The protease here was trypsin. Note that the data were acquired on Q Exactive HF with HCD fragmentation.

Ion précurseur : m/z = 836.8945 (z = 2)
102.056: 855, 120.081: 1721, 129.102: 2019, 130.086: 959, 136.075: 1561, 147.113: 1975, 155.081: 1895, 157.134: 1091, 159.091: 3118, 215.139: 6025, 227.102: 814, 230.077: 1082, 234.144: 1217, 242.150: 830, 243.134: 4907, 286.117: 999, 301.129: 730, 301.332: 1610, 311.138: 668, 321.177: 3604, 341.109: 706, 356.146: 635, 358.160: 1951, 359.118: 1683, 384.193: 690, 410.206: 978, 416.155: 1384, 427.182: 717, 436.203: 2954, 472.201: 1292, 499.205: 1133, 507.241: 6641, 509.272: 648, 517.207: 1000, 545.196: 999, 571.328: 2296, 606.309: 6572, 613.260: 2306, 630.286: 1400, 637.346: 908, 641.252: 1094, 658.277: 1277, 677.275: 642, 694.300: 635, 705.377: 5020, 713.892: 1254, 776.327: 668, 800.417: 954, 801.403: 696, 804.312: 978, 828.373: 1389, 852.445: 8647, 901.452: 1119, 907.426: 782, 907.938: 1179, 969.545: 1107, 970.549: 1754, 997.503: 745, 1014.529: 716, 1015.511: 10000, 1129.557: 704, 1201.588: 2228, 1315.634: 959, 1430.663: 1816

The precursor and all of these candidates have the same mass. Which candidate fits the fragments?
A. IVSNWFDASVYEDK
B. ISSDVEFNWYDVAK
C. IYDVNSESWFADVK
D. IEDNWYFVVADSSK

The answer is D. Matched b and y ions: 2 for A, 1 for B, 1 for C and 16 for D.

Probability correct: 0.99
Peak labels: 102.06 -> imm(E), 120.08 -> imm(F), 129.10 -> y1-H2O, 130.09 -> y1-NH3, 136.08 -> imm(Y), 147.11 -> y1, 159.09 -> imm(W), 215.14 -> a2, 230.08 -> DN internal, 234.14 -> y2, 243.13 -> b2, 301.13 -> NW internal, 311.14 -> YF internal, 321.18 -> y3, 341.11 -> EDN-H2O internal, 358.16 -> b3, 359.12 -> EDN internal, 410.21 -> YFV internal, 416.16 -> DNW internal, 436.20 -> y4, 472.20 -> b4, 507.24 -> y5, 509.27 -> YFVV internal, 545.20 -> EDNW internal, 606.31 -> y6, 630.29 -> a5, 641.25 -> b5-NH3, 658.28 -> b5, 705.38 -> y7, 804.31 -> b6-NH3, 852.45 -> y8, 997.50 -> y9-H2O, 1015.51 -> y9, 1201.59 -> y10, 1315.63 -> y11, 1430.66 -> y12